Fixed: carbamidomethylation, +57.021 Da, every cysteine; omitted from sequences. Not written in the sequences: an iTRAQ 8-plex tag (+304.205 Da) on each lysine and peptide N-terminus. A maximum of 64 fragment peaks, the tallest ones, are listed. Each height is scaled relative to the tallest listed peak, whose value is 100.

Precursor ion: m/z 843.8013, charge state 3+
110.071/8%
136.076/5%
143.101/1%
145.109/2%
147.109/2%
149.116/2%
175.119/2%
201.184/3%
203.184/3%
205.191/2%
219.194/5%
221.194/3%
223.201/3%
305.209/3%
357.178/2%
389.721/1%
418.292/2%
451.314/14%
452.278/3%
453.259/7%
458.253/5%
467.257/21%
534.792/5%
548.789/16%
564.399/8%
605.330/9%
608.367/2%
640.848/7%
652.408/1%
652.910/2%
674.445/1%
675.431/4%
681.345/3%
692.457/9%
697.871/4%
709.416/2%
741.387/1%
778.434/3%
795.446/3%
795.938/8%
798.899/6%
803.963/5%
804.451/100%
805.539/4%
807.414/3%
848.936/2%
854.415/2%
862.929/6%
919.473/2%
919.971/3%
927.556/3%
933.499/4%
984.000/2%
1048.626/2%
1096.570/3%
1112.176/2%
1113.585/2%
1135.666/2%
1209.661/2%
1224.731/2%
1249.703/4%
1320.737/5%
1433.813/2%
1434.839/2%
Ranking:
- FGVTSHYLANSDQIQIK | 99%
Modifications: only the fixed ones
Monoisotopic mass: 2528.3848 Da
Mass error: -1.1 ppm
Bonds covered: 14 of 16
Source protein: glutamate synthase (ferredoxin) (GltX, B7GAZ5)
Position in protein: 1023-1039
Organism: Phaeodactylum tricornutum
Measured neutral mass: 2528.382 Da
Order taken from the database: G2-V3, S5-H6
Labelled peaks: 451.314 [y(1)+], 564.399 [y(2)+], 692.457 [y(3)+], 805.539 [y(4)+], 1048.626 [y(6)+], 1135.666 [y(7)+], 1249.703 [y(8)+], 1320.737 [y(9)+], 1433.813 [y(10)+], 452.278 [b(1)+], 608.367 [b(3)+], 709.416 [b(4)+], 933.499 [b(6)+], 467.257 [b(6)++], 1096.570 [b(7)+], 548.789 [b(7)++], 1209.661 [b(8)+], 605.330 [b(8)++], 640.848 [b(9)++], 697.871 [b(10)++], 741.387 [b(11)++], 798.899 [b(12)++], 862.929 [b(13)++], 919.473 [b(14)++], 674.445 [y(3)-H2O+], 675.431 [y(3)-NH3+], 778.434 [b(5)-H2O+], 458.253 [b(6)-H2O++], 854.415 [b(13)-NH3++], 357.178 [internal DQI], 110.071 [immonium H], 136.076 [immonium Y], 305.209 [intact tag], 919.971 [b(14)++ 13C]

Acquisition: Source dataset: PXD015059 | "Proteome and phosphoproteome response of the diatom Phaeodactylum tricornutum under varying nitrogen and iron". Sample organism: Phaeodactylum tricornutum. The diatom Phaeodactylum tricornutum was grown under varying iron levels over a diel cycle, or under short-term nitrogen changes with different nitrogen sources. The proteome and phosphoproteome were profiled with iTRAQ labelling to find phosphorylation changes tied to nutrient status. Conditions of this sample: material: cells. For digestion, trypsin was used. The measurements were made on LTQ Orbitrap Velos.